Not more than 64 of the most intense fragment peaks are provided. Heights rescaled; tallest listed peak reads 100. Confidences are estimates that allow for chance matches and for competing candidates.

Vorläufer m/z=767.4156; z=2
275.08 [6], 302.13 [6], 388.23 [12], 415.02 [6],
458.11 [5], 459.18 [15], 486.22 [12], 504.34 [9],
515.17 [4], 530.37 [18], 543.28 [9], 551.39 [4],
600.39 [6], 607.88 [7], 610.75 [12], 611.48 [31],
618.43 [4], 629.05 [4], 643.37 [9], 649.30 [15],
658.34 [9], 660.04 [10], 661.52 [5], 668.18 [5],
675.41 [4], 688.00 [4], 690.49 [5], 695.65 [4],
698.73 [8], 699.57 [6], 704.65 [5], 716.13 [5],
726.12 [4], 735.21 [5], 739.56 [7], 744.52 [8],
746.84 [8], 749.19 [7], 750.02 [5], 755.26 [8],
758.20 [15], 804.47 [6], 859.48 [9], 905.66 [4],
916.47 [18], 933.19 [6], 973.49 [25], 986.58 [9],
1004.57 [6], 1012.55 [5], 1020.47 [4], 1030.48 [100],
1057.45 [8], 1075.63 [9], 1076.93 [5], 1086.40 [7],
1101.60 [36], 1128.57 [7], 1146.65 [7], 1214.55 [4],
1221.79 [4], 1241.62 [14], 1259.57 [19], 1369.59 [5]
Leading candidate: AFTLAGGGDTIAAIQK (99%)
Modified residues: none
Error: -2.1 ppm
Matched intensity: 69%
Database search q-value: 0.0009
Precursor neutral mass: 1532.817 Da
Marked peaks:
y2: 275.08
y3: 388.23
y4: 459.18
y5: 530.37
y6: 643.37
y7: 744.52
y8: 859.48
y9: 916.47
y10: 973.49
y11: 1030.48
y12: 1101.60
y12++: 551.39
y13: 1214.55
y13++: 607.88
y14++: 658.34
b5: 504.34
b7: 618.43
b8: 675.41
b11: 1004.57
b12: 1075.63
b13: 1146.65
b14: 1259.57
y11-H2O: 1012.55
y14-H2O++: 649.30
b3-H2O: 302.13
b5-H2O: 486.22
b6-H2O: 543.28
b7-H2O: 600.39
b11-H2O: 986.58
b12-H2O: 1057.45
b13-H2O: 1128.57
b14-H2O: 1241.62
b15-H2O: 1369.59
prec-H2O++: 758.20

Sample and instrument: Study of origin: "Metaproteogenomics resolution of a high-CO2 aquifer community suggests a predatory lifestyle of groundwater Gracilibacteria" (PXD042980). Sample details: organism: groundwater microbial community; material: filtered groundwater biomass; setting: high-CO2 cold-water geyser groundwater; extract: SDS protein extract, in-gel tryptic digest. Digestion enzyme: trypsin. The instrument was LTQ Orbitrap Elite, and the fragmentation method was CID. Fragment tolerance: 0.5 m/z.